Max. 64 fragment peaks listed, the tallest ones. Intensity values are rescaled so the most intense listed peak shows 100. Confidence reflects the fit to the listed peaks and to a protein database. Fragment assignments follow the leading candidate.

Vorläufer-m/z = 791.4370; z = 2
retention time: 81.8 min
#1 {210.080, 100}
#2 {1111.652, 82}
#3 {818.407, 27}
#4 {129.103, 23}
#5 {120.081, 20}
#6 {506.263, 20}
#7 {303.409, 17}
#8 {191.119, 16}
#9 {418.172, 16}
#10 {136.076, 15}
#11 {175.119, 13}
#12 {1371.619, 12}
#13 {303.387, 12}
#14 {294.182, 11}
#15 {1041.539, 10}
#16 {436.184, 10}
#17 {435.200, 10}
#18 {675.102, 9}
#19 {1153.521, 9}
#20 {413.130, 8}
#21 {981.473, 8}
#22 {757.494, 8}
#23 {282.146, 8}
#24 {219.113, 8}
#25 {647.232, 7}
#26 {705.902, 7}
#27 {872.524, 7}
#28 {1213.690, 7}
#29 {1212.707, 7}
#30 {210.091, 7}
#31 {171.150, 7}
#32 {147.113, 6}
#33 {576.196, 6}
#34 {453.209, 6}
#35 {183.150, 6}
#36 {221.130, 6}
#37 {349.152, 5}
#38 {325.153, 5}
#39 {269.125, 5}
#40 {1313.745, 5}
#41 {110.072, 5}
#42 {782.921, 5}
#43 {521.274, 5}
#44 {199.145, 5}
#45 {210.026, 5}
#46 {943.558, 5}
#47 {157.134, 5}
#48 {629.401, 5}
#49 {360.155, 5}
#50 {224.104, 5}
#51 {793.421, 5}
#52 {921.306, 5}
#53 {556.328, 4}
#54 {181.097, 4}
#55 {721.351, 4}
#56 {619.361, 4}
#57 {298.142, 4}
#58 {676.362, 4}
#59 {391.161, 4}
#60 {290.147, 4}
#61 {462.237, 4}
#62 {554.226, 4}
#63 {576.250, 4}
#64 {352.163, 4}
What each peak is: [(175.119, "y1 +R"), (290.147, "y2 +D"), (629.401, "y5 +ILI"), (757.494, "y6 +K"), (872.524, "y7 +D"), (943.558, "y8 +A"), (1111.652, "y10 +PA"), (556.328, "y10++"), (1212.707, "y11 +T"), (1313.745, "y12 +T"), (705.902, "y13++ +P"), (269.125, "b3 +NGP"), (352.163, "b4-H2O"), (453.209, "b5-H2O"), (782.921, "p-NH3++")]
Likeliest peptide: NGPTTPAADKILIDR
Probability: 99%
Mods: none
Elemental formula: C68H116N20O23
Explained intensity: 25%
Bonds covered: 10 of 14
Precursor neutral mass: 1580.859 Da
Specificity: one end was not made by the enzyme
Order not fixed by the main ion series: N1-G2, P6-A7

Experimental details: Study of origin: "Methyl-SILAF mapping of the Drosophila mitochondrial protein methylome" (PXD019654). Sample: Drosophila melanogaster. Protease used: trypsin. Fragmentation was carried out by HCD.